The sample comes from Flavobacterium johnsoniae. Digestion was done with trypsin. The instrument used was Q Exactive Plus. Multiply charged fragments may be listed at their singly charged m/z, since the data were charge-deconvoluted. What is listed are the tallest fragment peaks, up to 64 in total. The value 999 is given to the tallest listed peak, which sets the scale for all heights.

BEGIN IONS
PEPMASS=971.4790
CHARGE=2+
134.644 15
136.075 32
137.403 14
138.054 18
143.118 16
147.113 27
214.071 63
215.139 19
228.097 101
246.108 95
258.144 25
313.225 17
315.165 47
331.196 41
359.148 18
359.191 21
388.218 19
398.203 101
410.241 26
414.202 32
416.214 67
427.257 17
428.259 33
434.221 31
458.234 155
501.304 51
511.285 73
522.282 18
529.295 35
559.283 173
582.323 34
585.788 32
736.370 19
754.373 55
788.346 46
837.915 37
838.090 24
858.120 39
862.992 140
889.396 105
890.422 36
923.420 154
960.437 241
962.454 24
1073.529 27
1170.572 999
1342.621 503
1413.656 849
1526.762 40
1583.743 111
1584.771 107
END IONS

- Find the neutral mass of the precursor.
  It comes to 1940.943 Da, via (m/z − 1.00728) × 2.

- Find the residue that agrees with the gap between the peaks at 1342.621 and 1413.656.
  gap=71.035; residue=alanine (A); residue mass=71.037

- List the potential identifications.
    TSGLGIAD(+57.02)PIATNDTPEGR (strong, 90%)

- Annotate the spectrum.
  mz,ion
228.097,b3-H2O
246.108,b3
258.144,internal SGL
315.165,internal SGLG
331.196,a4
359.191,b4
388.218,a5
398.203,b5-H2O
416.214,b5
458.234,y4
501.304,a6
511.285,b6-H2O
529.295,b6
559.283,y5
582.323,b7-H2O
585.788,y11++
754.373,b8-H2O
788.346,y7
889.396,y8
960.437,y9
1073.529,y10
1170.572,y11
1342.621,y12
1413.656,y13

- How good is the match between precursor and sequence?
  Theoretical m/z 971.4793; mass error -0.3 ppm.